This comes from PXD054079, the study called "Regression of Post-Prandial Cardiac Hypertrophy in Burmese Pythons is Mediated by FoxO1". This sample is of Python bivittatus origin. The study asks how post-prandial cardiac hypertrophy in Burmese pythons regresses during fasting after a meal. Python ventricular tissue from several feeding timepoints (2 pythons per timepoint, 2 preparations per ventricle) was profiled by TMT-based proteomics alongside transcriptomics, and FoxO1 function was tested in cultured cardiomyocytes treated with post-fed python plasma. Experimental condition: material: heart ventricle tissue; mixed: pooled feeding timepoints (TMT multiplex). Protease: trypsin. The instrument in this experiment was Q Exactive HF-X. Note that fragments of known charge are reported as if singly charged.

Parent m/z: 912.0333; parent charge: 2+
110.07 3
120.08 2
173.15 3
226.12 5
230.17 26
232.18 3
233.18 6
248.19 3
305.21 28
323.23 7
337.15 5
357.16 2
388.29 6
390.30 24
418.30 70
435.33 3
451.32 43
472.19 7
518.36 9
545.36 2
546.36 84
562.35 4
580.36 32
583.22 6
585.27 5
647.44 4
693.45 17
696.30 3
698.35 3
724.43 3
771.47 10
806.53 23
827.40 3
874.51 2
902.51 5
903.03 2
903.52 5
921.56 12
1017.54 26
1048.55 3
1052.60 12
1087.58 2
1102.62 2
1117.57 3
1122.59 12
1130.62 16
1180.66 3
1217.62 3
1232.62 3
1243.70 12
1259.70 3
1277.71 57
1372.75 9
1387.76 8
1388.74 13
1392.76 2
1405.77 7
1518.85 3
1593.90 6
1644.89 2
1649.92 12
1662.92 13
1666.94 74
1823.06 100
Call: (tmtpro)-IQPQMDLIEK(tmtpro)
Match confidence: high
Other candidates: none
PTMs: a TMTpro tag on the N-terminus and a TMTpro tag on K10
Elemental formula: C69[13C]14H141N15[15N]4O23S
Calculated mass: 1822.0520 Da
Explained intensity: 75%
Cleavages seen: 9 of 9
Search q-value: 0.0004
Protein's organism: Python bivittatus
Neutral mass: 1822.052 Da
Order not fixed by the main ion series: none
Labelled peaks:
451.32  y1
580.36  y2
693.45  y3
806.53  y4
921.56  y5
1052.60  y6
1180.66  y7
1277.71  y8
1405.77  y9
418.30  b1
546.36  b2
771.47  b4
902.51  b5
1017.54  b6
1130.62  b7
1243.70  b8
1372.75  b9
562.35  y2-18
1259.70  y8-18
1387.76  y9-18
1388.74  y9-17
390.30  a1
518.36  a2
874.51  a5
1102.62  a7
903.03  precursor-18(2+)
903.52  precursor-17(2+)
1823.06  precursor
226.12  QP internal
357.16  PQM internal
472.19  PQMD internal
585.27  PQMDL internal
698.35  PQMDLI internal
305.21  tag ion